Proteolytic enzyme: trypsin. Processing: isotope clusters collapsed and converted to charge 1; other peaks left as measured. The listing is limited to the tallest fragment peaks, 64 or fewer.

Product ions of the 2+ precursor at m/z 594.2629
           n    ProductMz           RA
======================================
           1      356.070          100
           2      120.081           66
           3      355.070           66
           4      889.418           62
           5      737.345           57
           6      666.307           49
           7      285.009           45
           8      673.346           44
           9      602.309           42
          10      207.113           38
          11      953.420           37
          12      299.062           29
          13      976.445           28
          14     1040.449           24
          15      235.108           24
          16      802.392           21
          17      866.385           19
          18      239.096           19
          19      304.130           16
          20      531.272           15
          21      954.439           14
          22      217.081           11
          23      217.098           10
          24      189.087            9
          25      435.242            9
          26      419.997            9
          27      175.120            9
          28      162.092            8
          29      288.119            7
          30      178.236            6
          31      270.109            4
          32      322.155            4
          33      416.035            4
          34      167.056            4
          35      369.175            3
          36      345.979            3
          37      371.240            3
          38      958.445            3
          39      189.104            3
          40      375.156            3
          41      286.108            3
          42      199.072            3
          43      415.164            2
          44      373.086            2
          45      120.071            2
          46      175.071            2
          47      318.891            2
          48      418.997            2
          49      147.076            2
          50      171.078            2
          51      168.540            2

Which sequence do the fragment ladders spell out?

The precursor ion at m/z 594.2629 carries charge 2+, so its neutral mass is 1186.511 Da.

y ions read from the C-terminal end; the starting point is water plus a proton (19.018):
y1 175.120: +156.102 = R
y2 322.155: +147.035 = M(+15.99)
y3 435.242: +113.087 = L/I
y5 666.307: +231.065 = a gap, perhaps A + C(+57.02)
y6 737.345: +71.038 = A
y8 953.420: +216.075 = a gap, perhaps D + T, or E + S
y9 1040.449: +87.029 = S
Taking the last y ion from MH+ leaves 147.07 = F

So far the sequence reads FS{216.075}A{231.065}LM[Oxidation]R, with masses in place of the unread parts. Each L may be isoleucine.

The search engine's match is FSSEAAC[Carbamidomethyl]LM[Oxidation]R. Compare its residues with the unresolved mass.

216.075 Da is SE, whose residues add up to 216.075.
231.065 Da is AC[Carbamidomethyl], whose residues add up to 231.068.
The whole peptide comes to 1186.511 Da, against 1186.511 measured.

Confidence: very high
Labelled peaks: 175.120 (y1), 322.155 (y2), 435.242 (y3), 666.307 (y5), 737.345 (y6), 369.175 (y6++), 953.420 (y8), 1040.449 (y9), 235.108 (b2), 371.240 (y3-CH4SO), 531.272 (y4-CH4SO), 602.309 (y5-CH4SO), 673.346 (y6-CH4SO), 802.392 (y7-CH4SO), 889.418 (y8-CH4SO), 217.098 (b2-H2O), 304.130 (b3-H2O), 207.113 (a2), 270.109 (int(SEA-H2O)), 288.119 (int(SEA)), 120.081 (Imm-F)